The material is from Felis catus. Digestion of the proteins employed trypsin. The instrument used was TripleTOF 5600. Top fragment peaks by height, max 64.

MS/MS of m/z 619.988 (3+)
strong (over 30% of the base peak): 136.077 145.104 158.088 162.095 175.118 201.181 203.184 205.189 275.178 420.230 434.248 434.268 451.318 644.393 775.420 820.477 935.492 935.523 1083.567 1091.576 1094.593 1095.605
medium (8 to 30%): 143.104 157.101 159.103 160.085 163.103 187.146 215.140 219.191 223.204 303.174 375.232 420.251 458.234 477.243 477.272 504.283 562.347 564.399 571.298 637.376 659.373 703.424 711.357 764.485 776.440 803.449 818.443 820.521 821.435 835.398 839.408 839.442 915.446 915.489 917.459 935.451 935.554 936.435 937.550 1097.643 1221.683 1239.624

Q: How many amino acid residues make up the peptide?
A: 14 residues long.

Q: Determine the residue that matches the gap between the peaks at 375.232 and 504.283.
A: The match is glutamate (E): gap 129.051, residue mass 129.043.

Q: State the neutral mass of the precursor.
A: 1856.942 Da, obtained as 3 × (m/z − 1.00728).

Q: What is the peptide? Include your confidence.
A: {"[+304.2054]-EPIMPAPGQEETVR": 0.99}

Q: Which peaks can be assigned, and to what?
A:
175.118 y1
375.232 y3
434.248 b1
458.234 y8^2
504.283 y4
644.393 b3
775.420 b4
915.446 y8

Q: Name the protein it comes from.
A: LIM zinc-binding domain-containing protein (LPP, A0ABI8AAJ6), residues 566 to 579.

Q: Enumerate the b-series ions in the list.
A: b1, b3 and b4.